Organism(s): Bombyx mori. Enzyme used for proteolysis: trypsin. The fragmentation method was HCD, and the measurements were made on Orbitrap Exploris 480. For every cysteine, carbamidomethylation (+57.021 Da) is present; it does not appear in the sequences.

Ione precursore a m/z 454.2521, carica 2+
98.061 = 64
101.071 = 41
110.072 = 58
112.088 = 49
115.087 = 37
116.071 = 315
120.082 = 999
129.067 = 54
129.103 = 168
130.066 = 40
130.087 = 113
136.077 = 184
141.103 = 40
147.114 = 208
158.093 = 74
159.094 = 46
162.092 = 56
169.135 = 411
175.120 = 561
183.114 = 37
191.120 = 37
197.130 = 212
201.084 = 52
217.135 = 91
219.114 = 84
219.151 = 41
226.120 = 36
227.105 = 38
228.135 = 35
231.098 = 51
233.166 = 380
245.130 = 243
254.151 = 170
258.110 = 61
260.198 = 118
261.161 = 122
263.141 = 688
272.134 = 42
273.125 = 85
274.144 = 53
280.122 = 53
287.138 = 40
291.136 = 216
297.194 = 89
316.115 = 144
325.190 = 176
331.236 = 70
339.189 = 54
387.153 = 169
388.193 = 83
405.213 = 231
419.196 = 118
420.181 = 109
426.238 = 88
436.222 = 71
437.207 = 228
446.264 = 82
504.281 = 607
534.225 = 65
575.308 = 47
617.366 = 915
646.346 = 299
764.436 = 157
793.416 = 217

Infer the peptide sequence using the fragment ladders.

The precursor is at m/z 454.2521, its charge is 2+, and its neutral mass is 906.490 Da.

For the y series, read from the C-terminus and start from water plus a proton (19.018):
y1 175.120: +156.102 = R
y3 405.213: +230.093 = tentatively E + T, or M + V, order unknown
y4 504.281: +99.068 = V
y5 617.366: +113.085 = L/I
y6 764.436: +147.070 = F
Beyond the last y ion, up to the whole peptide (MH+): 143.06 = T with the terminal +42.01

Putting the steps together: (ac)-TFLV(230.093 Da)R. This is not a full sequence. Leu and Ile weigh the same, so both are written L.

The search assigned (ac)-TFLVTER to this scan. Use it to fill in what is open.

230.093 Da is TE, whose residues add up to 230.090.
Total: 906.481 Da calculated, 906.490 Da from the precursor.

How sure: 85%
Explained peaks:
175.120	y1
405.213	y3
504.281	y4
617.366	y5
764.436	y6
291.136	b2
158.093	y1-NH3
287.138	y2-NH3
273.125	b2-H2O
116.071	a1
263.141	a2
231.098	internal-TE
233.166	internal-FL-CO
261.161	internal-FL
112.088	Imm-R-NH3
120.082	Imm-F